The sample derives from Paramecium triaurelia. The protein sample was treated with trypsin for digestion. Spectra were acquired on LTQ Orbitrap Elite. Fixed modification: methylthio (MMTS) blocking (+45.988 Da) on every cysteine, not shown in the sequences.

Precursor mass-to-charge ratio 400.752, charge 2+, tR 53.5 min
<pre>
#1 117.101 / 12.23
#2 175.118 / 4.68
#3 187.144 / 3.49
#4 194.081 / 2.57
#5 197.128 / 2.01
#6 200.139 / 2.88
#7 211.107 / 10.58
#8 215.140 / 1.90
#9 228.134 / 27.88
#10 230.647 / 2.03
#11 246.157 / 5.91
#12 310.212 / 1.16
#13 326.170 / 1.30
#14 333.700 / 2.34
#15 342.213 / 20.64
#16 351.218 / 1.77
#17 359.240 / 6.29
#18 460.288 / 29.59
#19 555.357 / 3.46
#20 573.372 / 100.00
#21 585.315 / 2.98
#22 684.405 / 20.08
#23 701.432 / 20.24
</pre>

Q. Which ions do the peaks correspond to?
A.
y1	175.118
int LT-CO	187.144
int LT-H2O	197.128
a2	200.139
b2-NH3	211.107
int LT	215.140
b2	228.134
y4++	230.647
y2	246.157
y3-NH3	342.213
y6++	351.218
y3	359.240
y4	460.288
b5	555.357
y5	573.372
y6-NH3	684.405
y6	701.432

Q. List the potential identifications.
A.
  VQLTLAR (prob. 0.99)

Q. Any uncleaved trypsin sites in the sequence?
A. No missed sites.

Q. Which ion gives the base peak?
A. m/z 573.372 corresponds to y5, i.e. the last 5 residues (LTLAR), charge 1+.